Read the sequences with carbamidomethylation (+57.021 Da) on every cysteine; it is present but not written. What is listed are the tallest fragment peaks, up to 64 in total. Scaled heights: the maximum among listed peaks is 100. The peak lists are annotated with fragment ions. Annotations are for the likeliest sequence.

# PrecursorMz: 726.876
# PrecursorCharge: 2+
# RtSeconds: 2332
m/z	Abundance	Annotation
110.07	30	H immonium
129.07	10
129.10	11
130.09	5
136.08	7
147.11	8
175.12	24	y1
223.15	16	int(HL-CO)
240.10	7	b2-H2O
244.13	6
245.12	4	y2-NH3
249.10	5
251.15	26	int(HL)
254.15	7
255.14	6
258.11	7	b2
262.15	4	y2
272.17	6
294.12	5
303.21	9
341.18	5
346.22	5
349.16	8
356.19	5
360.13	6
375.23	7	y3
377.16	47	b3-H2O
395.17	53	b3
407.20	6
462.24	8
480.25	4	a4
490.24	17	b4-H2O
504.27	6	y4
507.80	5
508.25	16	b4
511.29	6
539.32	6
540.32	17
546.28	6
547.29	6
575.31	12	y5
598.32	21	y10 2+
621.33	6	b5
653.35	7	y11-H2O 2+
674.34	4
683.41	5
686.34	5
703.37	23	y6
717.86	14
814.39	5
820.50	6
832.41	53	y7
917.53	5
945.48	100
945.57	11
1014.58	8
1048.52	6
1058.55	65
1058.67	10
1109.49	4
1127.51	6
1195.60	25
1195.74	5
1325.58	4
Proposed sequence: EQHLLEQAELSR - 99%
Modified residues: none | Explained intensity: 46% | Protein match: Centrosome-associated protein CEP250 (CEP250, Q9BV73) | Neutral mass: 1451.737 Da

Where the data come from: The sample was taken from Homo sapiens. The peptides result from digestion with trypsin. Peptide fragmentation: HCD.